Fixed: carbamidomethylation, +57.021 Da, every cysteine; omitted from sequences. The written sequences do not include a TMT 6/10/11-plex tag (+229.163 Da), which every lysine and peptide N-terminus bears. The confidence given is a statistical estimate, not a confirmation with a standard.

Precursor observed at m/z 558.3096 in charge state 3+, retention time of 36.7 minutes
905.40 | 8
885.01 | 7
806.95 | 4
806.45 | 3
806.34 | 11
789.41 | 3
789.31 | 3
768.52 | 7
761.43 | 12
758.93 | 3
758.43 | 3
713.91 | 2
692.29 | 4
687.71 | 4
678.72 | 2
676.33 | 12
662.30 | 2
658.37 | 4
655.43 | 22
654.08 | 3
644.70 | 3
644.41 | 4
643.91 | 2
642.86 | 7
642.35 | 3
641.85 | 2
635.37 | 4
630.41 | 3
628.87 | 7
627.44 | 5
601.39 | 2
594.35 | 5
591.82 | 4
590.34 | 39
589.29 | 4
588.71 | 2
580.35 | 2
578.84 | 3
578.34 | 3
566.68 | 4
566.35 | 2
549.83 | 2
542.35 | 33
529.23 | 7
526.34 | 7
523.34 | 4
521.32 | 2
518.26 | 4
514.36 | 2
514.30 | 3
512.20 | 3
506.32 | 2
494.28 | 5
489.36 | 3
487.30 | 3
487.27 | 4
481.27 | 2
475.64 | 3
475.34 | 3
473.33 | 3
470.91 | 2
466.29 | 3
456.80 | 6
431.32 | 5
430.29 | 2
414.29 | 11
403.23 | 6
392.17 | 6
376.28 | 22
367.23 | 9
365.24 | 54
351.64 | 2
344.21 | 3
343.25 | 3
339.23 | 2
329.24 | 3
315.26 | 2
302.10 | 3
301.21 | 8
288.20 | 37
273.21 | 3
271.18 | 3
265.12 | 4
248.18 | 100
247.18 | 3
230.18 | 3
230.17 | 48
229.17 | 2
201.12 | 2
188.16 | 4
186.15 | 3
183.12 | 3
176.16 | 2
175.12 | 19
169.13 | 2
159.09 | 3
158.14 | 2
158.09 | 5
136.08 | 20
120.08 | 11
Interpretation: ALQLLVNYHGCR
Match probability: 99%
PTMs: only the fixed ones
Formula: C71[13C]4H122N21[15N]O19S
Calculated mass: 1671.9082 Da
Matched intensity: 30%
Protein match: Similar to 3110080A02Rik protein (Predicted) (Ttpal, A6JX39)
Location: 96-107
Measured neutral mass: 1671.907 Da
Order taken from the database: G10-C11
Identified fragments:
- imm(Y), 136.08
- y1-NH3, 158.09
- y1, 175.12
- cleaved tag, 230.17
- y4++, 265.12
- a1, 273.21
- b1, 301.21
- y3, 392.17
- b2, 414.29
- y4-NH3, 512.20
- a3, 514.36
- y4, 529.23
- b3, 542.35
- a4, 627.44
- b4, 655.43
- y5, 692.29
- b5, 768.52
- y6-NH3, 789.31
- y6, 806.34
- y7, 905.40

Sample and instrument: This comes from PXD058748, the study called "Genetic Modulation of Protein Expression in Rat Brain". Sampled organism(s): Rattus norvegicus. Sample conditions: material: whole brain. Digest: trypsin. For these measurements the instrument was Orbitrap Fusion and fragmentation was done by HCD.